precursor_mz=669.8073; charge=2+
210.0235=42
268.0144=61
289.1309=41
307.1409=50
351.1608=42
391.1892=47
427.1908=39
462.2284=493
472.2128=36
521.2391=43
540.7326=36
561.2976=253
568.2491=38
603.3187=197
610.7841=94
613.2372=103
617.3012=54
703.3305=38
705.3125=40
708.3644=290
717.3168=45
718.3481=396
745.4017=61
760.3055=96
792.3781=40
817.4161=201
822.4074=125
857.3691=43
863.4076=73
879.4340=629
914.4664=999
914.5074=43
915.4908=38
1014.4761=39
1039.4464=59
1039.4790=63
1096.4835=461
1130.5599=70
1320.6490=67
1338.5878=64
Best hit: ELGC[Carbamidomethyl]GNFVAESR
Confidence: confident
Modified residues: carbamidomethylation on C4
Elemental formula: C55H87N17O20S
Precursor mass error: -2.5 ppm
Share of listed intensity explained: 45%
Backbone bonds with an ion: 8 of 11
Protein match: SRCR domain-containing protein (GSONMT00035443001, A0A060XZH3)
Location: 146-157
Ions assigned: y3 +ESR = 391.1892; y4 +A = 462.2284; y5 +V = 561.2976; y6 +F = 708.3644; y7 +N = 822.4074; y8 +G = 879.4340; y9 +C[Carbamidomethyl] = 1039.4464; y10 +G = 1096.4835; b6-H2O = 613.2372; b7-H2O = 760.3055

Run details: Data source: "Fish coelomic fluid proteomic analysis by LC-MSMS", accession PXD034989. The protease used was trypsin. Spectrometer: timsTOF Pro.